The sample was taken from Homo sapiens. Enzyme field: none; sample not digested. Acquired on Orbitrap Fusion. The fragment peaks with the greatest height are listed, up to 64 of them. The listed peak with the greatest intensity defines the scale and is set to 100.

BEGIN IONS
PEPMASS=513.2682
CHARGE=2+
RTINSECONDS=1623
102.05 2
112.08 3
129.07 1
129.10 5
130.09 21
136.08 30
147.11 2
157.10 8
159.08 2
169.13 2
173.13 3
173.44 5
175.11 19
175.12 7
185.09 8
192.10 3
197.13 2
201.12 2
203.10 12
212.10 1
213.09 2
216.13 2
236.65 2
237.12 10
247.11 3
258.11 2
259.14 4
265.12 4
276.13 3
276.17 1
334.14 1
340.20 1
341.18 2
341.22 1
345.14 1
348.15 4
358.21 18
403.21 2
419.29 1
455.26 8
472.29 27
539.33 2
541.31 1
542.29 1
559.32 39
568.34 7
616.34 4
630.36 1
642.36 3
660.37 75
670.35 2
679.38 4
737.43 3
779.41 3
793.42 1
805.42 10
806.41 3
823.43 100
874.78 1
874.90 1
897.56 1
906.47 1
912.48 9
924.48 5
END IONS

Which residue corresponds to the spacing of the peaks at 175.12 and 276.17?
Observed 101.05, residue mass 101.05, matched to threonine (T).

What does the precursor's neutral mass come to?
(m/z − 1.00728) × 2 = 1024.522 Da.

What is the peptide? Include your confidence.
{"TTYTSPVTR": 0.99}

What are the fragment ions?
{"y7": 823.43, "y6": 660.37, "y5": 559.32, "immonium Y": 136.08, "y4": 472.29, "a2": 175.11, "y3-NH3": 358.21, "b2": 203.10, "y7-H2O": 805.42, "int. TY-CO": 237.12, "y4-NH3": 455.26, "b2-H2O": 185.09, "y1": 175.12, "y8": 924.48, "y2-NH3": 259.14, "b3-H2O": 348.15, "int. TY": 265.12, "int. VT-CO": 173.13, "int. TY-H2O": 247.11, "y7-NH3": 806.41, "y6-H2O": 642.36, "y4++": 236.65, "int. PV": 197.13, "int. VT": 201.12, "int. PV-CO": 169.13, "y7-H2O++": 403.21, "y2": 276.17, "y8-H2O": 906.47, "y5-NH3": 542.29, "y5-H2O": 541.31}

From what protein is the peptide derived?
Phosphatidylinositol phosphatase PTPRQ (PTPRQ, Q9UMZ3), residues 81 to 89.